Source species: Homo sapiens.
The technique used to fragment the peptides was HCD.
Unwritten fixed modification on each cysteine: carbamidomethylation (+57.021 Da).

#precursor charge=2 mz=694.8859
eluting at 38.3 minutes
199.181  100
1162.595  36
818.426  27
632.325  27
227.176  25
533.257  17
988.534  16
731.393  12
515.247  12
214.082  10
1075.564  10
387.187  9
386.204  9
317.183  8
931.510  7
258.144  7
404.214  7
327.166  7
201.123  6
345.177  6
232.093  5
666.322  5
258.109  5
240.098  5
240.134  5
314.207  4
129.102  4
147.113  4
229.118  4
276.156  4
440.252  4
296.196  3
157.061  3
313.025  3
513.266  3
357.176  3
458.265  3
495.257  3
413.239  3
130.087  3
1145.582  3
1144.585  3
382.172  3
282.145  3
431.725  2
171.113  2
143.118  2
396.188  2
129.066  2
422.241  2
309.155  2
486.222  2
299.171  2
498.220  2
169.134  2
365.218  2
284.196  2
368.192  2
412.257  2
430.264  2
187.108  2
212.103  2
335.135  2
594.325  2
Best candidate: LISSGLSVVEQEK
Reliability: confident
Mods: none
Elemental formula: C60H105N15O22
Mass error: +1.0 ppm
Organism: Homo sapiens
Observed mass: 1387.757 Da
Residues whose order the peaks leave open: none
Ion assignments: 147.113 [y1]; 276.156 [y2]; 404.214 [y3]; 533.257 [y4]; 632.325 [y5]; 731.393 [y6]; 818.426 [y7]; 931.510 [y8]; 988.534 [y9]; 1075.564 [y10]; 1162.595 [y11]; 227.176 [b2]; 314.207 [b3]; 458.265 [b5]; 129.102 [y1-H2O]; 130.087 [y1-NH3]; 258.144 [y2-H2O]; 386.204 [y3-H2O]; 387.187 [y3-NH3]; 515.247 [y4-H2O]; 1144.585 [y11-H2O]; 296.196 [b3-H2O]; 440.252 [b5-H2O]; 199.181 [a2]; 430.264 [a5]; 143.118 [internal-GL-CO]; 171.113 [internal-GL]; 187.108 [internal-SV]; 201.123 [internal-IS]; 214.082 [internal-SSG-H2O]; 229.118 [internal-VE]; 232.093 [internal-SSG]; 240.098 [internal-EQ-H2O]; 258.109 [internal-EQ]; 345.177 [internal-ISSG]; 357.176 [internal-VEQ]; 486.222 [internal-VEQE]; 1145.582 [y11-H2O 13C]